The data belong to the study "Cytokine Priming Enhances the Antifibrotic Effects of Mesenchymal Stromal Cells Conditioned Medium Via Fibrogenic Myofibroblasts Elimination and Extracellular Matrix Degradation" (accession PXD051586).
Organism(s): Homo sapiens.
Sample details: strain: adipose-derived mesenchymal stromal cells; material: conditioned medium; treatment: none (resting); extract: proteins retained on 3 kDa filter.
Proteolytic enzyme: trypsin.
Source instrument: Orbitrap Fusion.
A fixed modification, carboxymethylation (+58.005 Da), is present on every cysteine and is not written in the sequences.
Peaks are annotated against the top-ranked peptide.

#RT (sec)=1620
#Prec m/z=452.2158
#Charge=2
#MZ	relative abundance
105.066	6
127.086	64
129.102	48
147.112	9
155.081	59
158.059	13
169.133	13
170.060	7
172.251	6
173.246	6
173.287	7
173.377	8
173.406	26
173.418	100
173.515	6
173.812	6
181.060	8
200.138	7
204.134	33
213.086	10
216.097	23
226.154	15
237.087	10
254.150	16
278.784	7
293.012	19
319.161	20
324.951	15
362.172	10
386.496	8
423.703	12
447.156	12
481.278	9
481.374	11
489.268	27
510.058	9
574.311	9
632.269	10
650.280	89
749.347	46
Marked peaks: y1 147.112, y2 204.134, y3 319.161, y5 489.268, y6 650.280, y7 749.347, y8(2+) 423.703, b2 155.081, b3 254.150, y1-18 129.102, y6-18 632.269, a2 127.086, a3 226.154, int. CGLD 447.156
Proposed peptide: GPVCGLDGK
Chance of being right: 99%
Not ruled out: none found
Molecular formula: C37H62N10O14S; Calculated monoisotopic mass: 902.4168 Da; Error: +0.3 ppm; Intensity explained: 56%; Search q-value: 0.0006; Taxon: Homo sapiens; Observed mass: 902.417 Da